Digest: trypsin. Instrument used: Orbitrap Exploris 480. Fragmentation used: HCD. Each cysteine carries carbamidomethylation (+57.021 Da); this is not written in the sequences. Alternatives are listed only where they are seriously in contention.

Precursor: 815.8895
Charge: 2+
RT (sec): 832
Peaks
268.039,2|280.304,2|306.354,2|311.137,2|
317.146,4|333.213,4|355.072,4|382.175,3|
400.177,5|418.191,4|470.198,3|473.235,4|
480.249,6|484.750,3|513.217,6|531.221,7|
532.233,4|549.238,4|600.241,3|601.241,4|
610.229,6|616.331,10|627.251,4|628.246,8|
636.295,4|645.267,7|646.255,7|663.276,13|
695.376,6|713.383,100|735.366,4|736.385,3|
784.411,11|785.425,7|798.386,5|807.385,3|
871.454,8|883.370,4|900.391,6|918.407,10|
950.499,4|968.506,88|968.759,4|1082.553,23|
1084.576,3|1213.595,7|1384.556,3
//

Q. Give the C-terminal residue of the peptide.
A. K = lysine.

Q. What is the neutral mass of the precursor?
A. 1629.764 Da; that is (m/z − 1.00728) times 2.

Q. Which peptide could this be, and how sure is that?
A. ATGSTMNPSAPPGEVSK, high

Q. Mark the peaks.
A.
- 333.213: y3
- 616.331: y6
- 713.383: y7
- 784.411: y8
- 871.454: y9
- 968.506: y10
- 484.750: y10++
- 1082.553: y11
- 1213.595: y12
- 317.146: b4
- 418.191: b5
- 549.238: b6
- 663.276: b7
- 918.407: b10
- 695.376: y7-H2O
- 950.499: y10-H2O
- 400.177: b5-H2O
- 531.221: b6-H2O
- 645.267: b7-H2O
- 646.255: b7-NH3
- 900.391: b10-H2O
- 807.385: precursor-NH3++
- 480.249: int. PPGEV

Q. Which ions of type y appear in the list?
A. y3, y6, y7, y8, y9, y10, y11 and y12.

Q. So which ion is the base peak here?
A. It is y7 at m/z 713.383: the last 7 residues (PPGEVSK), charge 1+.

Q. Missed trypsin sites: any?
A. No missed cleavages.

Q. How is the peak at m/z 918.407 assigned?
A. Peak at m/z 918.407, assigned b10: the first 10 residues (ATGSTMNPSA), charge 1+.